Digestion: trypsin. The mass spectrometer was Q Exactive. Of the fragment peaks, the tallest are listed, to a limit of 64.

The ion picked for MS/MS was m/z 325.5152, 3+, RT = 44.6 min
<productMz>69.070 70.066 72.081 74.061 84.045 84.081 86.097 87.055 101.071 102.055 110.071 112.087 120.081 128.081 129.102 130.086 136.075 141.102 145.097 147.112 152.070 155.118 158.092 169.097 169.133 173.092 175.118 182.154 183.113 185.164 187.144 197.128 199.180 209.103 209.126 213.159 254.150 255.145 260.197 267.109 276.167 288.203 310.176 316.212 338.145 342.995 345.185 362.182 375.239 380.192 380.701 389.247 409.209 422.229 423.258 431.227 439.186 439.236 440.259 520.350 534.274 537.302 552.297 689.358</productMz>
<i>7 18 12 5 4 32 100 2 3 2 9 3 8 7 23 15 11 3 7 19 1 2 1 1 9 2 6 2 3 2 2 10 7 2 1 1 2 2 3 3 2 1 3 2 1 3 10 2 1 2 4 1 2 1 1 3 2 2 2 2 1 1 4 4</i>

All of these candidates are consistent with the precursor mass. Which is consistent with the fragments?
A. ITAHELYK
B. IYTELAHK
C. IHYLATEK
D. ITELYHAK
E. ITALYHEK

It's A: ITAHELYK. Matched b and y ions stand at 9 for A, 3 for B, 3 for C, 4 for D and 6 for E.

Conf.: 99%
Marked peaks: 74.06 [y1++], 84.05 [E-H2O immonium], 84.08 [K-NH3 immonium], 86.10 [L/I immonium], 102.06 [E immonium], 110.07 [H immonium], 129.10 [y1-H2O], 130.09 [y1-NH3], 136.08 [Y immonium], 145.10 [internal TA-CO], 147.11 [y1], 173.09 [internal TA], 187.14 [a2], 197.13 [b2-H2O], 209.10 [internal AH], 267.11 [internal HE], 310.18 [y2], 338.15 [internal AHE], 345.19 [y5++], 362.18 [internal HEL-H2O], 380.19 [internal HEL], 380.70 [y6++], 422.23 [y7-H2O++], 423.26 [y3], 431.23 [y7++], 534.27 [b5-H2O], 552.30 [y4], 689.36 [y5]